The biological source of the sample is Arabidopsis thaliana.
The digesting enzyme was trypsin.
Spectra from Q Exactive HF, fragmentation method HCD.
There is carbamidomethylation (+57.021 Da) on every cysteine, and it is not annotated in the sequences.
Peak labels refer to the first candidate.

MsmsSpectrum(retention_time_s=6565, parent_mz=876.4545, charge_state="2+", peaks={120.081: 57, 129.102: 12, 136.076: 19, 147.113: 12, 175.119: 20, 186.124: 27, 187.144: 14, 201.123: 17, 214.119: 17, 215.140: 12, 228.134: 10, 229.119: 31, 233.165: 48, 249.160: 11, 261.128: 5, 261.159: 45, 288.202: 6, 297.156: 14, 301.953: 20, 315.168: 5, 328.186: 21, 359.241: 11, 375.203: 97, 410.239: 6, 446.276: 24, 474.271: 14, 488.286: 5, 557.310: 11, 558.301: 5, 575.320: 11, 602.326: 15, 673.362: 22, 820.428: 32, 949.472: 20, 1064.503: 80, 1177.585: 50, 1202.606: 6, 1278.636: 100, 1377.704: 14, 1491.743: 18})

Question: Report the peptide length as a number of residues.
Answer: A total of 15 residues.

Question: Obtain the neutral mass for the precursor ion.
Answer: It is 1750.894 Da, since (m/z − 1.00728) × 2 gives that value.

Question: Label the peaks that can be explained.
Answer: 175.119 = y1 | 288.202 = y2 | 359.241 = y3 | 488.286 = y4 | 602.326 = y5 | 673.362 = y6 | 820.428 = y7 | 949.472 = y8 | 1064.503 = y9 | 1177.585 = y10 | 1278.636 = y11 | 1377.704 = y12 | 1491.743 = y13 | 261.159 = b2 | 375.203 = b3 | 474.271 = b4 | 575.320 = b5 | 557.310 = b5-H2O | 233.165 = a2 | 446.276 = a4 | 186.124 = internal NV-CO | 187.144 = internal TI-CO | 201.123 = internal VT | 214.119 = internal NV | 215.140 = internal TI | 228.134 = internal LN | 229.119 = internal ID | 297.156 = internal NVT-H2O | 315.168 = internal NVT | 120.081 = immonium F

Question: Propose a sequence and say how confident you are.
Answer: FLNVTIDEFANEALR - 99%

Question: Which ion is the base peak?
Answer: m/z 1278.636 is labelled y11, which refers to the last 11 residues (TIDEFANEALR), charge 1+.

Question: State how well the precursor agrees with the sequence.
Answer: Compared with the calculated m/z (876.4518), the error amounts to +3.1 ppm.